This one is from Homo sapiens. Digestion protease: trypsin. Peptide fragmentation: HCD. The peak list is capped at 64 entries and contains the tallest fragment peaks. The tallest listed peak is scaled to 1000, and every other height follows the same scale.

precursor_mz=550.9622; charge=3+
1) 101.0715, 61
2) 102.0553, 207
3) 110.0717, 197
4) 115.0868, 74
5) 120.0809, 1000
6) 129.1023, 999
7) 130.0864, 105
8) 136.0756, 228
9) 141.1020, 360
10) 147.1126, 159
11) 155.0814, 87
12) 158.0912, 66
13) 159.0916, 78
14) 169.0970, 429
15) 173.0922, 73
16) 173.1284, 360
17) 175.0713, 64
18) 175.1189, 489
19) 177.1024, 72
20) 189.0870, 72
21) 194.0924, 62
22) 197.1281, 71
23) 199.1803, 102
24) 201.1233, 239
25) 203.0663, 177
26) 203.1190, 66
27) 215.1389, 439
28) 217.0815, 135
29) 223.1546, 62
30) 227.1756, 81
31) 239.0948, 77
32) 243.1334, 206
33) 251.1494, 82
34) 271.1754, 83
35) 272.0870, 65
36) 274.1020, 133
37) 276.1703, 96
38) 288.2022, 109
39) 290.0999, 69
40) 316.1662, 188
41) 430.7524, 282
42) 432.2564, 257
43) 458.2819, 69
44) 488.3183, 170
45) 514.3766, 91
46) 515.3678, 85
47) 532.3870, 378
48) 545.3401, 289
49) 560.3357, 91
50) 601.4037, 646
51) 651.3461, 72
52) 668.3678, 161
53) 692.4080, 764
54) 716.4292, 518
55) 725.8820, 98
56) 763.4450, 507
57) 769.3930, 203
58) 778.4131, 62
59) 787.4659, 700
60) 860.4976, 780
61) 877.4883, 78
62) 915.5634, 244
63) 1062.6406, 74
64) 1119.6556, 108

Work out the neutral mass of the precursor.
Result 1649.865 Da; calc: (m/z − 1.00728) × 3.

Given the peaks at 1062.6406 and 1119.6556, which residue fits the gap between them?
Delta = 57.0150; match: glycine (G) (residue mass 57.0215).

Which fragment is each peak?
Imm-E at 102.0553; Imm-F at 120.0809; y1-NH3 at 158.0912; a2 at 173.1284; y1 at 175.1189; b2 at 201.1233; y2-NH3 at 271.1754; int(SDS-H2O) at 272.0870; int(SEG) at 274.1020; y2 at 288.2022; int(SDS) at 290.0999; y8(2+) at 458.2819; y4 at 488.3183; y10(2+) at 560.3357; y5 at 601.4037; y12(2+) at 668.3678; y6 at 716.4292; y13(2+) at 725.8820; y14(2+) at 769.3930; y7 at 787.4659; y8 at 915.5634; y9 at 1062.6406; y10 at 1119.6556

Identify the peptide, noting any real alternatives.
ISDSEGFKAN(deam)LSLLR
Confidence: confident, 99%
Competing matches: none close

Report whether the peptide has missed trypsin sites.
n = 1; after K8.

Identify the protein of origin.
Splicing factor, proline- and glutamine-rich (SFPQ, P23246), residues 272 to 286.